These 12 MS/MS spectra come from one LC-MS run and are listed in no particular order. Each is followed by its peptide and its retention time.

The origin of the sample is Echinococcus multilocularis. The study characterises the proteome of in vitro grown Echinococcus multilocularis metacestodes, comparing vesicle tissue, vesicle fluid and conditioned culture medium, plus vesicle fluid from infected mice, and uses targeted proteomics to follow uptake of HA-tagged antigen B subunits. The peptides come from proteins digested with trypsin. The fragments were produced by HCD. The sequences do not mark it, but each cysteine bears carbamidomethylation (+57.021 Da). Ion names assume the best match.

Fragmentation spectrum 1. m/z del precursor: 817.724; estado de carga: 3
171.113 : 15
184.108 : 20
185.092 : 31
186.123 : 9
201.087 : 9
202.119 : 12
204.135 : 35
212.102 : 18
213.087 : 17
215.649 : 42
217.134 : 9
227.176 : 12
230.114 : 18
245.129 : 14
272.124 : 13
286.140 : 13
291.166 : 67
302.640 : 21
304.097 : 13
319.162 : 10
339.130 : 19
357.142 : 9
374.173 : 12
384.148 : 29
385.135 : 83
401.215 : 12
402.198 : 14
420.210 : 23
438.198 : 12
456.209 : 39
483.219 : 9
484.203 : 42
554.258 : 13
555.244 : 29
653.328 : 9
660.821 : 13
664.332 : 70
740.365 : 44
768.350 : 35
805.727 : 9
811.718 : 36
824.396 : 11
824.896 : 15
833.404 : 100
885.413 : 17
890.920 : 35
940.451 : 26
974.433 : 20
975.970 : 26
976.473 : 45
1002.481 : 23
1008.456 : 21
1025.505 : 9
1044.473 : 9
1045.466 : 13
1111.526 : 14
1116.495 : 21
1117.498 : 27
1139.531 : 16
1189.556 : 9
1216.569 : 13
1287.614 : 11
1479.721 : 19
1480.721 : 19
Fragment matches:
* 833.404 = y14^2+
* 385.135 = b4-NH3
* 664.332 = y6
* 291.166 = y3
* 976.473 = y17^2+ iso1
* 740.365 = y13^2+
* 484.203 = b5-NH3
* 811.718 = precursor-H2O^3+
* 768.350 = b8-H2O
* 204.135 = y2
* 890.920 = y15^2+
* 185.092 = PS internal
* 384.148 = b4-H2O
* 555.244 = b6-NH3
* 940.451 = y16^2+
* 975.970 = y17^2+
* 420.210 = y4
* 1479.721 = y13
* 1480.721 = y13 iso1
* 212.102 = b2-H2O
* 230.114 = b2
* 885.413 = b16-H2O^2+
* 213.087 = b2-NH3
* 1139.531 = y10
* 824.896 = y14-NH3^2+
* 171.113 = VA internal
* 402.198 = y4-H2O
* 1111.526 = y20^2+
* 245.129 = PF internal
* 286.140 = DVA internal
* 272.124 = GDV internal
* 554.258 = b6-H2O
* 202.119 = a2
* 374.173 = PFE internal
* 824.396 = y14-H2O^2+
* 186.123 = y2-H2O
* 1025.505 = y18^2+
* 217.134 = PF-CO internal
* 483.219 = b5-H2O
* 653.328 = b7-H2O
Shortlist:
#1 QTGDVAVDWPSRPSYQPFESGK: very strong
Retention time: 33.1 min

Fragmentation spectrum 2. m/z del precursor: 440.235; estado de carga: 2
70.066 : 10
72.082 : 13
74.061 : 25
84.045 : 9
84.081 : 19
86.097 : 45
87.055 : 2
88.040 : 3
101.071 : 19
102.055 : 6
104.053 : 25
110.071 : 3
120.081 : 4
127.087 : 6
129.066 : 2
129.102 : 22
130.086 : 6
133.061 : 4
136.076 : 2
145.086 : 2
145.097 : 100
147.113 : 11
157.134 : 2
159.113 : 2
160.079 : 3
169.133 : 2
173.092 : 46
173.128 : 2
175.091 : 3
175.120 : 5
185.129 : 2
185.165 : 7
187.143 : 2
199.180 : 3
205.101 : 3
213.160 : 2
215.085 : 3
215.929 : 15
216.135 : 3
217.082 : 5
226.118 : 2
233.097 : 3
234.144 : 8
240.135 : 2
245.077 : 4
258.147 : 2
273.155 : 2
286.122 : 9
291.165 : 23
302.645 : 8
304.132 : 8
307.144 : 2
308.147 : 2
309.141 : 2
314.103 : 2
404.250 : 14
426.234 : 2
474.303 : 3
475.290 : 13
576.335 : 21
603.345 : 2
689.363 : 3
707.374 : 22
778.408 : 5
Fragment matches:
* 145.097 = a2
* 173.092 = b2
* 86.097 = L/I immonium
* 74.061 = a1
* 104.053 = M immonium
* 291.165 = y3
* 129.102 = y1-H2O
* 707.374 = y7
* 576.335 = y6
* 84.081 = K-NH3 immonium
* 404.250 = y4
* 475.290 = y5
* 147.113 = y1
* 286.122 = b3-H2O
* 304.132 = b3
* 234.144 = y2
* 130.086 = y1-NH3
* 778.408 = y8
* 205.101 = MT-CO internal
* 689.363 = y7-H2O
* 216.135 = y2-H2O
* 233.097 = MT internal
* 215.085 = MT-H2O internal
* 157.134 = AL-CO internal
* 273.155 = y3-H2O
* 185.129 = AL internal
Shortlist:
#1 TAMTALGSK: very strong
Retention time: 17.9 min

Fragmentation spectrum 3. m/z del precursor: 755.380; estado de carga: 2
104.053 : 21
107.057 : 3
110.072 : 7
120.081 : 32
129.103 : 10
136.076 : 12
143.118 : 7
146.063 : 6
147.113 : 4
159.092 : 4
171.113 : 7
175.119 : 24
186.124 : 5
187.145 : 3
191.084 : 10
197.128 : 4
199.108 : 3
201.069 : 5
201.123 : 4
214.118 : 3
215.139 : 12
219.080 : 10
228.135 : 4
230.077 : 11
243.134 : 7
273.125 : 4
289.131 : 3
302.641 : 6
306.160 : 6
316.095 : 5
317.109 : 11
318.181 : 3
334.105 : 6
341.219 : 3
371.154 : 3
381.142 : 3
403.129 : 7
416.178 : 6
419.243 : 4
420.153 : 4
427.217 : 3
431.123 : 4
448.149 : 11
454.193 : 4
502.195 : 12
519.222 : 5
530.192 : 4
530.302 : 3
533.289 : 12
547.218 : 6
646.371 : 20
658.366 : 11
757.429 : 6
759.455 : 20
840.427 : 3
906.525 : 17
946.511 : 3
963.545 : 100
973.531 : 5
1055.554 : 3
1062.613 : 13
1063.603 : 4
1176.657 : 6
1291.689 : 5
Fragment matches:
* 963.545 = y8
* 120.081 = F immonium
* 175.119 = y1
* 104.053 = M immonium
* 759.455 = y6
* 646.371 = y5
* 906.525 = y7
* 1062.613 = y9
* 533.289 = y4
* 317.109 = SDN internal
* 230.077 = DN internal
* 448.149 = b4
* 219.080 = b2
* 191.084 = a2
* 306.160 = y2
* 547.218 = b5
* 416.178 = SDNV internal
* 334.105 = b3
* 1176.657 = y10
* 201.069 = b2-H2O
* 519.222 = a5
* 1291.689 = y11
* 316.095 = b3-H2O
* 186.124 = NV-CO internal
* 420.153 = a4
* 228.135 = LN internal
* 431.123 = b4-NH3
* 530.192 = b5-NH3
* 419.243 = y3
* 214.118 = NV internal
* 318.181 = GFL internal
* 946.511 = y8-NH3
* 289.131 = y2-NH3
* 341.219 = LLN internal
Shortlist:
#1 MSDNVGFLLNLMR: very strong
Retention time: 47.9 min

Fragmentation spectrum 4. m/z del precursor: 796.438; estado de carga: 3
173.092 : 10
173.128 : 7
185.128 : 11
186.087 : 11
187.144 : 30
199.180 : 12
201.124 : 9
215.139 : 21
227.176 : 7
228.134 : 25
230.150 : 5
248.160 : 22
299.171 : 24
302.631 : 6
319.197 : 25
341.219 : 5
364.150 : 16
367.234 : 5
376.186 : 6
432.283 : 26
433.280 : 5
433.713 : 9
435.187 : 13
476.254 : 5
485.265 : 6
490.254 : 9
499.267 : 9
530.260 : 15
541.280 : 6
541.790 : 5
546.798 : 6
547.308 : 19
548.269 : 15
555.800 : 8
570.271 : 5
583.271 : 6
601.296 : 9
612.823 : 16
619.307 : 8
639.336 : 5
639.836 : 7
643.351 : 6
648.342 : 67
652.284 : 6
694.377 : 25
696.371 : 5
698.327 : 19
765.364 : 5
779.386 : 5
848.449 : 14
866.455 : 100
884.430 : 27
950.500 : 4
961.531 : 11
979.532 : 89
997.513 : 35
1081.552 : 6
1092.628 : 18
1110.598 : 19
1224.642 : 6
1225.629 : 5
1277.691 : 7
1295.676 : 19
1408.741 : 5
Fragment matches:
* 866.455 = y8
* 648.342 = b12^2+
* 997.513 = b9
* 187.144 = a2
* 884.430 = b8
* 432.283 = y4
* 319.197 = y3
* 228.134 = QV internal
* 694.377 = y6
* 299.171 = LNA internal
* 248.160 = y2
* 215.139 = b2
* 547.308 = y5
* 698.327 = b6
* 1110.598 = b10
* 1295.676 = b12
* 1092.628 = y10
* 612.823 = b11^2+
* 364.150 = TFD internal
* 848.449 = y8-H2O
* 435.187 = ATFD internal
* 199.180 = IL-CO internal
* 185.128 = AL internal
* 186.087 = NA internal
* 961.531 = y9-H2O
* 173.092 = AT internal
* 490.254 = b9-H2O^2+
* 433.713 = b8-H2O^2+
* 201.124 = SI internal
* 555.800 = b10^2+
* 227.176 = IL internal
* 173.128 = SI-CO internal
* 639.836 = b12-H2O^2+ iso1
* 376.186 = FDL internal
* 546.798 = b10-H2O^2+
* 1224.642 = b11
* 696.371 = b13-NH3^2+
* 639.336 = b12-H2O^2+
* 570.271 = b5
* 230.150 = y2-H2O
* 341.219 = ILN internal
* 779.386 = b7-H2O
Shortlist:
#1 TLMSHQVSILNALIATFDLATK: very strong
Retention time: 52.1 min

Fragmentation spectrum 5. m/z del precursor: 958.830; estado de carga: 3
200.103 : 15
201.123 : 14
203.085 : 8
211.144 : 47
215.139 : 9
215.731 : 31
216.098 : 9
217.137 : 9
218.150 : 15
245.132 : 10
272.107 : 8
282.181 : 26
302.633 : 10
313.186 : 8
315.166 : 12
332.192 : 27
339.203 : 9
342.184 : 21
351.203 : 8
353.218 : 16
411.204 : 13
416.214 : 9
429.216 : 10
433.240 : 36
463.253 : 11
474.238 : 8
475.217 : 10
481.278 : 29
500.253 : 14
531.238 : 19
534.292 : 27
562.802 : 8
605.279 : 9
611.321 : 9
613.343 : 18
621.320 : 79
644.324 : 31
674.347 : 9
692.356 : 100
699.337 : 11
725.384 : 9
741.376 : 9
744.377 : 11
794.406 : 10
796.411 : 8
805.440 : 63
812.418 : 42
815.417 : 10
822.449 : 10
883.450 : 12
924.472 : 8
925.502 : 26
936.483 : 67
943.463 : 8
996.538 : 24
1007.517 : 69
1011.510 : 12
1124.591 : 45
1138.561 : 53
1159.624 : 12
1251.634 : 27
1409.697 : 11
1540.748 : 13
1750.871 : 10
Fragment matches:
* 692.356 = y7
* 621.320 = y6
* 1007.517 = y10
* 936.483 = y9
* 805.440 = y8
* 1138.561 = y11
* 211.144 = PI internal
* 1124.591 = b11
* 812.418 = b8
* 433.240 = y4
* 644.324 = b6
* 481.278 = PALAQ internal
* 534.292 = y5
* 1251.634 = y12
* 332.192 = y3
* 282.181 = PAL internal
* 925.502 = b9
* 996.538 = b10
* 342.184 = PIM internal
* 353.218 = APAL internal
* 200.103 = AQ internal
* 218.150 = y2
* 201.123 = b2
* 500.253 = PIMSA internal
* 1540.748 = y15
* 315.166 = y3-NH3
* 1409.697 = y14
* 463.253 = b9^2+
* 1750.871 = y17
* 245.132 = IM internal
* 794.406 = b8-H2O
* 429.216 = PIMS internal
* 216.098 = TN internal
* 339.203 = QPI internal
* 217.137 = IM-CO internal
* 416.214 = y4-NH3
* 611.321 = b12^2+
* 741.376 = b7
* 674.347 = y7-H2O
* 562.802 = b11^2+
* 313.186 = LAQ internal
* 203.085 = MA internal
Shortlist:
#1 ISKEDAPALAQPIMSALMAMLASTTNAK: very strong
Retention time: 52.3 min

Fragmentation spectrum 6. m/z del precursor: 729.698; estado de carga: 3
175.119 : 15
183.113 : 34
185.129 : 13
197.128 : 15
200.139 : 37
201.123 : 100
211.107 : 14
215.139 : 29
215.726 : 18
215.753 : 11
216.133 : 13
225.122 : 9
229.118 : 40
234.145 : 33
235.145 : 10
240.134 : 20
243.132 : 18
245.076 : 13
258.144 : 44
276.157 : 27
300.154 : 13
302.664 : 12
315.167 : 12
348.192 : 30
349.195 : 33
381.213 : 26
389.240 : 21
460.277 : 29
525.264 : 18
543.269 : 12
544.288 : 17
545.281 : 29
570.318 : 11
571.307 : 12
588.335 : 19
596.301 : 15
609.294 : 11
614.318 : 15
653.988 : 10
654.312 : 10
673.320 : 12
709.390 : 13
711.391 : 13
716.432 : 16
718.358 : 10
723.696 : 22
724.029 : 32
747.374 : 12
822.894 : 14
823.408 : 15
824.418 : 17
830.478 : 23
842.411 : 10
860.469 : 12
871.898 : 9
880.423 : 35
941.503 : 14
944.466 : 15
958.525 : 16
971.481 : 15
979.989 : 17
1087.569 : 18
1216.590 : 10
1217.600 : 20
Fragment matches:
* 201.123 = a2
* 258.144 = y2-H2O
* 229.118 = b2
* 200.139 = AK internal
* 880.423 = y15^2+
* 724.029 = precursor-NH3^3+
* 215.139 = LE-CO internal
* 460.277 = y4
* 276.157 = y2
* 830.478 = y7
* 723.696 = precursor-H2O^3+
* 389.240 = y3
* 588.335 = y5
* 243.132 = LE internal
* 525.264 = b5-H2O
* 1087.569 = y9
* 824.418 = b8-H2O
* 979.989 = y17^2+
* 544.288 = y9^2+
* 716.432 = y6
* 958.525 = y8
* 614.318 = b6
* 944.466 = y16^2+
* 971.481 = b9
* 596.301 = b6-H2O
* 211.107 = b2-H2O
* 941.503 = y8-NH3
* 822.894 = y14^2+
* 300.154 = b3
* 185.129 = AL internal
* 245.076 = DE internal
* 709.390 = b7-H2O
* 315.167 = AKD internal
* 571.307 = y5-NH3
* 543.269 = b5
* 570.318 = y5-H2O
* 842.411 = b8
* 871.898 = y15-NH3^2+
* 225.122 = LE-H2O internal
Shortlist:
#1 EVAKDALDEEEQNKQALEK: very strong
Retention time: 21.9 min

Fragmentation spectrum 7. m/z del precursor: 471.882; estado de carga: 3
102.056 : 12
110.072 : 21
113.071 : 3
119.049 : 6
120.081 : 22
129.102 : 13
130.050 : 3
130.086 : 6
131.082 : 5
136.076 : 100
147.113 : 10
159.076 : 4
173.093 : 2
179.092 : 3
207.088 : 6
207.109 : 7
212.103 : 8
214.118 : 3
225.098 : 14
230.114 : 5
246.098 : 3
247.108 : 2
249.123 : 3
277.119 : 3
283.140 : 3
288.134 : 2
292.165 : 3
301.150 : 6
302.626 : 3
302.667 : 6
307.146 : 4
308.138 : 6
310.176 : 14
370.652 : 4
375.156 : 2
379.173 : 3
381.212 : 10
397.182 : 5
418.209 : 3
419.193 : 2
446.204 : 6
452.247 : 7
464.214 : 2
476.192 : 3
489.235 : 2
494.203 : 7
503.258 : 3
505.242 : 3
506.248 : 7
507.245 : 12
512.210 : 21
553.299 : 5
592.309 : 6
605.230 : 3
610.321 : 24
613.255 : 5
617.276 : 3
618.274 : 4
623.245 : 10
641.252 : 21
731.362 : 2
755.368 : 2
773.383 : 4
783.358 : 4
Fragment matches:
* 136.076 = Y immonium
* 610.321 = y6
* 110.072 = H immonium
* 641.252 = b6
* 512.210 = b5
* 225.098 = b2
* 310.176 = y2
* 129.102 = y1-H2O
* 102.056 = E immonium
* 147.113 = y1
* 381.212 = y3
* 623.245 = b6-H2O
* 212.103 = GTA-H2O internal
* 452.247 = y4
* 494.203 = b5-H2O
* 207.088 = b2-H2O
* 592.309 = y6-H2O
* 301.150 = GTAA internal
* 130.086 = y1-NH3
* 308.138 = b3-H2O
* 397.182 = b4
* 131.082 = GT-CO internal
* 553.299 = y5
* 230.114 = GTA internal
* 613.255 = a6
* 159.076 = GT internal
* 773.383 = y7
* 292.165 = y2-H2O
* 379.173 = b4-H2O
* 755.368 = y7-H2O
* 173.093 = TA internal
Shortlist:
#1 HSTADEYGTAAYK: very strong
Retention time: 17.0 min

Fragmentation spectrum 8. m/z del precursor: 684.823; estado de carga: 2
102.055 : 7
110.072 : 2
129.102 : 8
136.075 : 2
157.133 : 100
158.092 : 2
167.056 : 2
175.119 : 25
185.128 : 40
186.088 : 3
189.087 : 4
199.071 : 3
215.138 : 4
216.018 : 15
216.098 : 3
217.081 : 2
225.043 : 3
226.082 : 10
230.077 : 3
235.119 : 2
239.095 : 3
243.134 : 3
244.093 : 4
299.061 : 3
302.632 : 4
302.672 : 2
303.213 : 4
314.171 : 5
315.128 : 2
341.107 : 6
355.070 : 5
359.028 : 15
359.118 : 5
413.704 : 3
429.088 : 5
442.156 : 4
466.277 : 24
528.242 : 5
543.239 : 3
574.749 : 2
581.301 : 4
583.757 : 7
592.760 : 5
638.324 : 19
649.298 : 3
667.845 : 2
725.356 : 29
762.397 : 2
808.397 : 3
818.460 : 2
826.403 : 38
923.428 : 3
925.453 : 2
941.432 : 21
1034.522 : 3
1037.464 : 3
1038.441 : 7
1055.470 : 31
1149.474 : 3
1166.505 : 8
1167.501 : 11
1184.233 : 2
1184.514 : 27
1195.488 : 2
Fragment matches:
* 157.133 = a2
* 185.128 = b2
* 826.403 = y7
* 1055.470 = y9
* 725.356 = y6
* 1184.514 = y10
* 175.119 = y1
* 466.277 = y3
* 941.432 = y8
* 638.324 = y5
* 1167.501 = y10-NH3
* 226.082 = EN-H2O internal
* 1166.505 = y10-H2O
* 102.055 = E immonium
* 583.757 = y10-H2O^2+
* 1038.441 = y9-NH3
* 341.107 = END-H2O internal
* 314.171 = b3
* 592.760 = y10^2+
* 528.242 = y9^2+
* 359.118 = END internal
* 189.087 = TS internal
* 303.213 = y2
* 581.301 = y4
* 215.138 = IE-CO internal
* 244.093 = EN internal
* 1037.464 = y9-H2O
* 923.428 = y8-H2O
* 808.397 = y7-H2O
* 199.071 = DT-H2O internal
* 230.077 = ND internal
* 243.134 = IE internal
* 413.704 = y7^2+
* 216.098 = EN-CO internal
* 543.239 = b5
* 649.298 = y11^2+
* 217.081 = DT internal
* 136.075 = Y immonium
* 158.092 = y1-NH3
Shortlist:
#1 AIENDTSGDYKR: very strong
Retention time: 14.9 min

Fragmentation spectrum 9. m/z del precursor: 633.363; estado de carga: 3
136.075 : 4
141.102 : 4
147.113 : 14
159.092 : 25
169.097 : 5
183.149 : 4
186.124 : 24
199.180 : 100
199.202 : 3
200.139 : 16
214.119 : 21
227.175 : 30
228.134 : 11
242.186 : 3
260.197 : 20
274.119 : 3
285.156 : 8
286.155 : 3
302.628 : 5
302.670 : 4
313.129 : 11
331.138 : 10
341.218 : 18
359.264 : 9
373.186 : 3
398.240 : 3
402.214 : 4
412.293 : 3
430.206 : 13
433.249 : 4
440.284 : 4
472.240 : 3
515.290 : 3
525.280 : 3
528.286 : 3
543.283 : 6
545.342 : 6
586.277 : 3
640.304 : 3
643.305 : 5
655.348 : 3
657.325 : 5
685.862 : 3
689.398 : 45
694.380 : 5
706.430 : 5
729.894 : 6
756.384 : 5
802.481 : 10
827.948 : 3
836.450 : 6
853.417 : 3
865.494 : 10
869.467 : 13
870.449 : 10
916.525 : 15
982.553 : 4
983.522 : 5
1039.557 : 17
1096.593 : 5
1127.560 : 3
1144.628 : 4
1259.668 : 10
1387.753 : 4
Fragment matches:
* 199.180 = a2
* 689.398 = y6
* 227.175 = b2
* 159.092 = W immonium
* 186.124 = NV-CO internal
* 214.119 = NV internal
* 260.197 = y2
* 341.218 = b3
* 200.139 = AK internal
* 916.525 = y8
* 147.113 = y1
* 430.206 = GSWV internal
* 869.467 = b8
* 313.129 = GSW-H2O internal
* 228.134 = IN internal
* 1259.668 = y11
* 331.138 = GSW internal
* 802.481 = y7
* 359.264 = y3
* 285.156 = NVA internal
* 836.450 = y15^2+
* 545.342 = y4
* 729.894 = y13^2+
* 694.380 = y12^2+
* 1096.593 = b10
* 1144.628 = y10
* 1387.753 = y12
* 440.284 = b4
* 982.553 = b9
* 827.948 = y15-NH3^2+
* 286.155 = WV internal
* 274.119 = SW internal
* 412.293 = a4
* 398.240 = INVA internal
* 472.240 = KDDI internal
* 685.862 = y12-NH3^2+
* 242.186 = y2-H2O
* 373.186 = SWV internal
Shortlist:
#1 LINVAKDDINIGSWVLK: very strong
Retention time: 40.6 min

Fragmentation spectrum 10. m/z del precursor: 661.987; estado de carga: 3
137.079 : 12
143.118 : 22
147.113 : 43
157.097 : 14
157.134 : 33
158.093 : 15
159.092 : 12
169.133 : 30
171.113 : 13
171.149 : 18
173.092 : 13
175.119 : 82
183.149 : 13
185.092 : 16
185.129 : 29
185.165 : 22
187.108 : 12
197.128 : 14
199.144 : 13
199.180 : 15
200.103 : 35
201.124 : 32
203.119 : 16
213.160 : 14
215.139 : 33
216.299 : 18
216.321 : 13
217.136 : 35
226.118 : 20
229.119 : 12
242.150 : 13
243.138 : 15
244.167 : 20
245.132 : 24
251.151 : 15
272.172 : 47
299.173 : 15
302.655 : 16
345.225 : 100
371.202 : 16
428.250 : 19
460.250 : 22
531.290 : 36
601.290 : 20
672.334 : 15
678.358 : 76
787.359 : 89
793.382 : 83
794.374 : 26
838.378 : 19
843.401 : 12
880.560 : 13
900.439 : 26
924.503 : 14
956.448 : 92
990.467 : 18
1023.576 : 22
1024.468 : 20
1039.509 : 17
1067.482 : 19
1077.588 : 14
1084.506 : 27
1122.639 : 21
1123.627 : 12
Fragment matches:
* 345.225 = y3
* 956.448 = y8
* 787.359 = b8
* 793.382 = y7
* 175.119 = y1
* 678.358 = y6
* 272.172 = a3
* 531.290 = y5
* 201.124 = DI-CO internal
* 1084.506 = y9
* 900.439 = b9
* 143.118 = GL-CO internal
* 460.250 = y4
* 226.118 = b2-NH3
* 1067.482 = y9-NH3
* 371.202 = b4
* 672.334 = b7
* 158.093 = y1-NH3
* 171.113 = GL internal
* 242.150 = IQ internal
* 187.108 = SV internal
* 229.119 = DI internal
Shortlist:
#1 NKGASVDDIQYDFADGLR: very strong
Retention time: 33.7 min

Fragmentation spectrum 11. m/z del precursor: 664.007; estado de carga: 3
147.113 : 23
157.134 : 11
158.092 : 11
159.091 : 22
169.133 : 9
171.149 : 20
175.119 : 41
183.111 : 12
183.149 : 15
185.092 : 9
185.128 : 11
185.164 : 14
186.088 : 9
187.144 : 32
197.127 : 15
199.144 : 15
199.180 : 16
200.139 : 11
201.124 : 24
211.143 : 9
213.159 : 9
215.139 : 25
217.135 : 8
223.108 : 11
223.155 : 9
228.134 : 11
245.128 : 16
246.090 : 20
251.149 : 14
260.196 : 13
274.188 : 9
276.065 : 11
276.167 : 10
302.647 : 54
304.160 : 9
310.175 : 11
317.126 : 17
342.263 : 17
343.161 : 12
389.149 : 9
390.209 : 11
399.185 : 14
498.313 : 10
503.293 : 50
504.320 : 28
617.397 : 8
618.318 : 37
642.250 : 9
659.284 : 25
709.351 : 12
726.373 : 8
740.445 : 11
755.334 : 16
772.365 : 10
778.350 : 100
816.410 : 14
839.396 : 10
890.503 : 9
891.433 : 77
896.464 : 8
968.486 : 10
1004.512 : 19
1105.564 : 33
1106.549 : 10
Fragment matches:
* 778.350 = y6
* 891.433 = y7
* 503.293 = y4
* 175.119 = y1
* 618.318 = y5
* 1105.564 = y9
* 187.144 = IT-CO internal
* 215.139 = IT internal
* 659.284 = b6
* 246.090 = b2
* 1004.512 = y8
* 317.126 = b3
* 755.334 = b7-NH3
* 197.127 = IT-H2O internal
* 343.161 = LND internal
* 276.065 = CD internal
* 200.139 = LN-CO internal
* 158.092 = y1-NH3
* 228.134 = LN internal
* 157.134 = AL-CO internal
* 185.128 = AL internal
* 390.209 = y3
* 968.486 = b9-H2O
* 276.167 = y2
* 772.365 = b7
* 389.149 = ICD internal
* 186.088 = NA internal
* 642.250 = b6-NH3
Shortlist:
#1 MNALNDLITIICDINTR: very strong
Retention time: 52.1 min

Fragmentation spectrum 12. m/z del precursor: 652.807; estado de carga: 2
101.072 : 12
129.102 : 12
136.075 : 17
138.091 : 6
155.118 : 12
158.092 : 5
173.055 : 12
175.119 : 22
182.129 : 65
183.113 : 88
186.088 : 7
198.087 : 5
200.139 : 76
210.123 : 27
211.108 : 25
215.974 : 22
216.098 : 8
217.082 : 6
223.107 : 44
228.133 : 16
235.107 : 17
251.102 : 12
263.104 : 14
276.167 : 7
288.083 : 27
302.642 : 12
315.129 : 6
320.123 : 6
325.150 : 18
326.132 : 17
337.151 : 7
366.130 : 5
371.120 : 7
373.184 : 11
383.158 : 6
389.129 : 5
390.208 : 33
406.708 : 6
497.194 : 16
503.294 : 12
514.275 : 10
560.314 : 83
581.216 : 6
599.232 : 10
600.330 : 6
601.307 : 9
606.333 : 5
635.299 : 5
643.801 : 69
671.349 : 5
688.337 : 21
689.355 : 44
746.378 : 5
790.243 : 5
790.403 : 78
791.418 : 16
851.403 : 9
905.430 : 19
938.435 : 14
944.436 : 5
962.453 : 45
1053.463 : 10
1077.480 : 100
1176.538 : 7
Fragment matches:
* 1077.480 = y10
* 560.314 = y5
* 790.403 = y7
* 200.139 = a2
* 643.801 = precursor-H2O^2+
* 962.453 = y9
* 689.355 = y6
* 390.208 = y3
* 288.083 = DGD internal
* 210.123 = b2-H2O
* 211.108 = b2-NH3
* 175.119 = y1
* 905.430 = y8
* 325.150 = b3-H2O
* 326.132 = b3-NH3
* 497.194 = b5-H2O
* 228.133 = b2
* 101.072 = a1
* 503.294 = y4
* 173.055 = DG internal
* 373.184 = y3-NH3
* 599.232 = b6-NH3
* 216.098 = NT internal
* 276.167 = y2
* 1176.538 = y11
* 383.158 = b4-NH3
* 217.082 = DT internal
* 671.349 = y6-H2O
* 158.092 = y1-NH3
* 389.129 = DGDT internal
* 198.087 = NT-H2O internal
* 944.436 = y9-H2O
Shortlist:
#1 QVDGDTEGINTR: very strong
Retention time: 17.1 min